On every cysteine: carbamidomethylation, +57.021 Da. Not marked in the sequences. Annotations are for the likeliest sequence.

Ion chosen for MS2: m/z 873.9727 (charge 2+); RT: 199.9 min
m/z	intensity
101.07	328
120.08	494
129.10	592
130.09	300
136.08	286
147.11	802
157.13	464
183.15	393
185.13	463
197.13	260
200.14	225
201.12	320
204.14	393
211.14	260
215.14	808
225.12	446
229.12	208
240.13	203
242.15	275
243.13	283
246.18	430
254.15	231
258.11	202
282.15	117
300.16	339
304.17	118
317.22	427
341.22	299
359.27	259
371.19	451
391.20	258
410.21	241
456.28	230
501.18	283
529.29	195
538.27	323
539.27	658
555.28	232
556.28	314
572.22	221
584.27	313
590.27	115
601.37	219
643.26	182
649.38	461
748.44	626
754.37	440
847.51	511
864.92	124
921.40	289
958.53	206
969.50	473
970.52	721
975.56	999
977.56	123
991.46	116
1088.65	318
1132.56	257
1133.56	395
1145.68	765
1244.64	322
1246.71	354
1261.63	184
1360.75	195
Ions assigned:
  101.07 imm. Q
  120.08 imm. F
  129.10 y(1)-H2O
  130.09 y(1)-NH3
  147.11 y(1)
  215.14 a(2)
  225.12 b(2)-H2O
  242.15 internal IQ
  243.13 b(2)
  246.18 y(2)
  282.15 b(3)-H2O
  300.16 b(3)
  341.22 internal IQV
  359.27 y(3)
  584.27 b(6)-H2O
  601.37 y(5)
  748.44 y(6)
  754.37 b(8)-H2O
  847.51 y(7)
  958.53 y(8)-NH3
  975.56 y(8)
  1088.65 y(9)
  1145.68 y(10)
  1246.71 y(11)
  1360.75 y(12)
Best match: ELGSNTGIQVFNQIVK
Assignment confidence: 99%
Alternative assignments: none close
Calculated mass: 1745.9312 Da
Backbone bonds with an ion: 13 of 15
Organism: Homo sapiens
Observed mass: 1745.931 Da
Order not shown by the fragments: E1-L2, N12-Q13

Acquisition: The sample comes from Homo sapiens. The sample: material: cells; extract: HLA class I bound peptides (immunoprecipitation); fraction: SCX fraction 1. Fragmentation = HCD.